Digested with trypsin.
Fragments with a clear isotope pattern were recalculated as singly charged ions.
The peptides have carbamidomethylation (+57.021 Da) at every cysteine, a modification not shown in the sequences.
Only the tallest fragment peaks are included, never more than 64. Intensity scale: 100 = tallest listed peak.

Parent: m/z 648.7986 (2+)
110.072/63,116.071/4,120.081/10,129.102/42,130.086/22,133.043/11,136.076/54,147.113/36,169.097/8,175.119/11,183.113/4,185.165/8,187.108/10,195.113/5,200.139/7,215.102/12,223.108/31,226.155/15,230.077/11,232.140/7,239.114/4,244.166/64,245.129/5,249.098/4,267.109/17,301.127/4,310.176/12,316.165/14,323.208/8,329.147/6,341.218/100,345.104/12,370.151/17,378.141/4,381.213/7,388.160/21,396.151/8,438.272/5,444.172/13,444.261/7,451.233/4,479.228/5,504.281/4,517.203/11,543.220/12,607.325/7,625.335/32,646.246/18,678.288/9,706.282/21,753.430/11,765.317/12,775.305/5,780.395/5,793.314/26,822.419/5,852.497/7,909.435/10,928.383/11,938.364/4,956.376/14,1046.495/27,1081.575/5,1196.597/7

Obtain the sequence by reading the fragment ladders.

The neutral mass of the precursor (m/z 648.7986, 2+) is 1295.583 Da.

y ladder as read from the C-terminus, with water plus a proton (19.018) as the base:
y1 147.113: +128.095 = K
y2 244.166: +97.053 = P
y3 341.218: +97.052 = P
y4 504.281: +163.063 = Y
y6 780.395: +276.114 = tentatively E + F, order unknown
y7 909.435: +129.040 = E
y8 1046.495: +137.060 = H
How far from the last y ion to MH+? 250.09 = tentatively S + Y, order unknown

b series | from N-terminus | start H+ (1.007):
b ion 388.160: +387.153 = an unassigned stretch
b ion 517.203: +129.043 = E
b ion 646.246: +129.043 = E
b ion 793.314: +147.068 = F
b ion 956.376: +163.062 = Y
Last b ion to whole peptide (MH+, less water): 322.20 = an unassigned stretch

Result: <250.09>HEEFYPPK, incomplete where a mass is shown.

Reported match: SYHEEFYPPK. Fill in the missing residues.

SY weighs 250.095, for the gap of 250.09.
The peptide's calculated mass is 1295.582 Da.

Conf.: 99%
Assigned peaks: 110.072 immonium H; 120.081 immonium F; 129.102 y1-H2O; 130.086 y1-NH3; 136.076 immonium Y; 147.113 y1; 195.113 int PP; 223.108 a2; 226.155 y2-H2O; 239.114 int HE-CO; 244.166 y2; 249.098 int HE-H2O; 267.109 int HE; 301.127 int YH; 323.208 y3-H2O; 341.218 y3; 370.151 b3-H2O; 378.141 int HEE-H2O; 388.160 b3; 396.151 int HEE; 504.281 y4; 517.203 b4; 543.220 int HEEF; 646.246 b5; 765.317 a6; 775.305 b6-H2O; 780.395 y6; 793.314 b6; 909.435 y7; 928.383 a7; 938.364 b7-H2O; 956.376 b7; 1046.495 y8